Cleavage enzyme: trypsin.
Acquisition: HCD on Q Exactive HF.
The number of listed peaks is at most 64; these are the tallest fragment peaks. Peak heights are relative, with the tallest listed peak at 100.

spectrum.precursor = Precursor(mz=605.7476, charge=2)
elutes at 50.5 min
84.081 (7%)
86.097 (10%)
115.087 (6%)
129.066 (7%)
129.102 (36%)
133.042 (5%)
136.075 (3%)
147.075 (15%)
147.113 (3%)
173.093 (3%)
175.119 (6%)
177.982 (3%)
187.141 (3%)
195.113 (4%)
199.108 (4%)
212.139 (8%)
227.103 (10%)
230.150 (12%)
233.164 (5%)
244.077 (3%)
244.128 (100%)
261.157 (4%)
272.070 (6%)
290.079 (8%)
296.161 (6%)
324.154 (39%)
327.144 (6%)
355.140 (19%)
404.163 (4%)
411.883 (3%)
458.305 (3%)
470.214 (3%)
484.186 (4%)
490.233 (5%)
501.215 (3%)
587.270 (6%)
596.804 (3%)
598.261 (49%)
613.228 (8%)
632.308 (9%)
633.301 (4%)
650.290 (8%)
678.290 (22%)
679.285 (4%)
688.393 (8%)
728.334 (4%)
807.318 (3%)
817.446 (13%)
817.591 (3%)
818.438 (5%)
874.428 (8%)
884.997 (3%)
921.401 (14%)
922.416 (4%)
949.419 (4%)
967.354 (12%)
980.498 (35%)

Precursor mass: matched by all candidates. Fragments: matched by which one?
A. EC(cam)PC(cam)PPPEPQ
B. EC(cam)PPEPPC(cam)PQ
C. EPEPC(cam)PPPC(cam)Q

Answer: B, EC(cam)PPEPPC(cam)PQ.

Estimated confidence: very strong, 99%
Annotation:
mz,ion
129.066,y1-H2O
133.042,imm C(cam)
147.075,y1
227.103,y2-NH3
244.128,y2
272.070,b2-H2O
290.079,b2
324.154,int. PPE
355.140,int. C(cam)PP
404.163,y3
484.186,b4
501.215,y4
598.261,y5
613.228,b5
678.290,int. PPEPPC(cam)
807.318,b7
921.401,y8
967.354,b8